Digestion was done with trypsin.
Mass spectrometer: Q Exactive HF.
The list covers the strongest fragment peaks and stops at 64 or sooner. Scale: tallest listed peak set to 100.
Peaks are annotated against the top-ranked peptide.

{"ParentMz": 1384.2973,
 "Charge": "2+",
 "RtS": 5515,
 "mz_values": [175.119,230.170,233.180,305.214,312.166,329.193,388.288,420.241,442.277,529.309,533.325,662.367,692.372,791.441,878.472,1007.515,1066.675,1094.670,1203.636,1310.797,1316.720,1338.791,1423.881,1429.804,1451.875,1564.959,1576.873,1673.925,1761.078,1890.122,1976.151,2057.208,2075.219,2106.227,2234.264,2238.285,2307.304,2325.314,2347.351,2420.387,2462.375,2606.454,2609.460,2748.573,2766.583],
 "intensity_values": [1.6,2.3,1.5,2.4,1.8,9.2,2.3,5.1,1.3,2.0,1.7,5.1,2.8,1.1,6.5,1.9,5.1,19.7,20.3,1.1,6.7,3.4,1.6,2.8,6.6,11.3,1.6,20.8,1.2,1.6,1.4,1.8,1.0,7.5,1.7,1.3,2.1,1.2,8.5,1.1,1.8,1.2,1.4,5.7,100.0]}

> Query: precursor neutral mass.
2766.580 Da, which is the difference m/z − 1.00728 multiplied by 2.

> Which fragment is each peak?
mz,ion
175.119,y1 +R
329.193,y3 +PG
442.277,y4 +I
529.309,y5 +S
692.372,y6 +Y
791.441,y7 +V
878.472,y8 +S
1007.515,y9 +E
1203.636,y11 +PV
1316.720,y12 +L
1429.804,y13 +L
1576.873,y14 +F
1673.925,y15 +P
2106.227,y16 +K[+304.2071]
420.241,b1 +[+304.2071]-D
533.325,b2 +L
662.367,b3 +E
1094.670,b4 +K[+304.2071]
1338.791,b6 +PF
1451.875,b7 +L
1564.959,b8 +L
1761.078,b10 +PV
1890.122,b11 +E
312.166,y3-NH3
1066.675,a4
1310.797,a6
1423.881,a7
305.214,cleaved tag

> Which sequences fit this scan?
[+304.2071]-DLEK[+304.2071]PFLLPVESVYSIPGR
Confidence: near certain, 99%